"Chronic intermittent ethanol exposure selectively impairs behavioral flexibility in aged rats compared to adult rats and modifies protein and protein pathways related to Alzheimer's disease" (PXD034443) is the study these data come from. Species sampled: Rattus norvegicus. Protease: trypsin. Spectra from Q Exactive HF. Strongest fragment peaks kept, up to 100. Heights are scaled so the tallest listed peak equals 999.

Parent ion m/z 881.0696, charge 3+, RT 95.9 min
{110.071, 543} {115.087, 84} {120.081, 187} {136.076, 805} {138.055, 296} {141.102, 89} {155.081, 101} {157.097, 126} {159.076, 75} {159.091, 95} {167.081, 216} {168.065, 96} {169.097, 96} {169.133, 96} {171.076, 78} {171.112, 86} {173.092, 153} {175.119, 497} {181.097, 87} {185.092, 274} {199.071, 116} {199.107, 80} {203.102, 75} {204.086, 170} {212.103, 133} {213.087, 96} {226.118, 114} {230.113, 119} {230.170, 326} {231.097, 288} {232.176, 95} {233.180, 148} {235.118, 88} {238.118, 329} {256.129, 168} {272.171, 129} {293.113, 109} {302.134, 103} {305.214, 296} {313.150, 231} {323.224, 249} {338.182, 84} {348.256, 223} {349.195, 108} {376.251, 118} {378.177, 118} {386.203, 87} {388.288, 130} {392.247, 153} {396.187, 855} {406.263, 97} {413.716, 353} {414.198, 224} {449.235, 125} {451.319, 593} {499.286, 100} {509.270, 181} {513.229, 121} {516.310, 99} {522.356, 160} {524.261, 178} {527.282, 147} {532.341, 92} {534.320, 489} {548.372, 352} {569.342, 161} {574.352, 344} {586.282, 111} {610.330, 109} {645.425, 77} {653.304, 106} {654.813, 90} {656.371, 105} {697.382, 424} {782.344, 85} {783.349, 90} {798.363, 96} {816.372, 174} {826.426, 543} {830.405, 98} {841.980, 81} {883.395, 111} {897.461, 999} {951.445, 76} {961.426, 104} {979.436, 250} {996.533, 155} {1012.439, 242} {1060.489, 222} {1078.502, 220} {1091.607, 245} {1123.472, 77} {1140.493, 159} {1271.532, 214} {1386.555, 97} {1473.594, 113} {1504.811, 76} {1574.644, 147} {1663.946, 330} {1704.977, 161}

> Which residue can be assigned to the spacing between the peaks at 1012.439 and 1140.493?
With a residue mass of 128.059, glutamine (Q) matches the gap of 128.054.

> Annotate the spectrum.
175.119 = y1, 338.182 = y2, 524.261 = y3, 653.304 = y4, 782.344 = y5, 883.395 = y6, 1012.439 = y7, 1140.493 = y8, 1271.532 = y9, 1386.555 = y10, 1473.594 = y11, 1574.644 = y12, 406.263 = b1, 534.320 = b2, 697.382 = b3, 826.426 = b4, 897.461 = b5, 996.533 = b6, 1123.472 = y8-17, 516.310 = b2-18, 136.076 = imm(Y), 159.091 = imm(W), 305.214 = cleaved tag

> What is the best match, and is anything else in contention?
{"[+304.2071]-TQYEAVATSN[+0.9840]MQETEEWYR": 0.99}

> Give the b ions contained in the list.
b1, b2, b3, b4, b5 and b6.

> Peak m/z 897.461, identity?
Peak m/z 897.461 -> b5: the first 5 residues (TQYEA), charge 1+.

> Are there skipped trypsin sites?
Missed sites: 0.